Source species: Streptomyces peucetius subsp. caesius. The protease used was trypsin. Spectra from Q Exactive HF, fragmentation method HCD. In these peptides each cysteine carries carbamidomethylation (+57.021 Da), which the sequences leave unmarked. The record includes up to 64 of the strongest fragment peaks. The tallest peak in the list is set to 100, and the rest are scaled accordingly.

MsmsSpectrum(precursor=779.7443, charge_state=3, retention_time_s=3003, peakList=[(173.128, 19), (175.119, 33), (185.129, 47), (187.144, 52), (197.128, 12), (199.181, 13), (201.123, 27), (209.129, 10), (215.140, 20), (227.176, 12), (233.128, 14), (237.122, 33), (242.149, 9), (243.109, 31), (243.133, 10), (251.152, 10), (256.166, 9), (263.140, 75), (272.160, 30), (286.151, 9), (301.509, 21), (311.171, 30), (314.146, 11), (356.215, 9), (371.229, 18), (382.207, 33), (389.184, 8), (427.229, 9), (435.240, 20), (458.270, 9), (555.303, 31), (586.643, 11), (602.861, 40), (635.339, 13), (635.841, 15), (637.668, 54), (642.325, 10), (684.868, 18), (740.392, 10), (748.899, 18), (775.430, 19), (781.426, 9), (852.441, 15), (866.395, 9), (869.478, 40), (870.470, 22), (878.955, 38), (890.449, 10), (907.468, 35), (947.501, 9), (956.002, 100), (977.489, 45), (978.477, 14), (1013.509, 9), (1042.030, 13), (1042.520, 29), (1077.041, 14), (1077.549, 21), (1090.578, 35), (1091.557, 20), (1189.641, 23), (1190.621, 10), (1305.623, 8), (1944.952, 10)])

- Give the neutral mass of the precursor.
  The neutral mass is 2336.211 Da, from (m/z − 1.00728) × 3.

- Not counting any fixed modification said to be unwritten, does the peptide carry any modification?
  No modification to report.

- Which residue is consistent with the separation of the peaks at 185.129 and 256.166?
  Spacing 71.037 -> alanine (A), residue mass 71.037.

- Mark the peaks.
  175.12 y1, 185.13 b2, 242.15 internal-LAG, 243.11 internal-AGN, 256.17 b3, 389.18 internal-PYQ, 427.23 b5, 435.24 y7^2, 555.30 y4, 635.34 y11^2, 635.84 y11^2 iso1, 642.33 internal-PGPYQV, 684.87 y12^2, 740.39 y13-17^2, 748.90 y13^2, 852.44 y7-17, 869.48 y7, 878.96 y15^2, 907.47 y16^2, 956.00 y17^2, 1077.04 y20^2, 1077.55 y20^2 iso1

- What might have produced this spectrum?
  ALAGNPGPYQVITADGTRPPWR
Confidence: firm, 99%
Runners-up: none in contention
Likely also present: TVAVVLSDGETVLTR/2 at m/z 780.44, with 201.12 b2, 272.16 b3, 371.23 b4, 775.43 y7, 977.49 y9, 1090.58 y10, 1189.64 y11